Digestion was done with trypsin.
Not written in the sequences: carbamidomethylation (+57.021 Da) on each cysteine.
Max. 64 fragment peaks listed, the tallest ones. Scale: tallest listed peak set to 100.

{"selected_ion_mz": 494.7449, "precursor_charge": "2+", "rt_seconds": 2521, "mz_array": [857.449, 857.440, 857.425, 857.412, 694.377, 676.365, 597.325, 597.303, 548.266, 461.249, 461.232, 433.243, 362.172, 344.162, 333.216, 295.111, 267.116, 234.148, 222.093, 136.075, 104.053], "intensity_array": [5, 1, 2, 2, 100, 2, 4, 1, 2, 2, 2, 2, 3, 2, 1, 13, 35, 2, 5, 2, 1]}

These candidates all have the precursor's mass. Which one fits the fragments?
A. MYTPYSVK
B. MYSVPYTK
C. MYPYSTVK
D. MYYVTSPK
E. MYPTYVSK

Option: E; peptide: MYPTYVSK.

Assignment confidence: 0.99
Ion assignments: y_2 = 234.148, y_3 = 333.216, y_5 = 597.325, y_6 = 694.377, y_7 = 857.440, b_2 = 295.111, y_6-H2O = 676.365, a_2 = 267.116, int(YPT-H2O) = 344.162, int(YPT) = 362.172, M immonium = 104.053, Y immonium = 136.075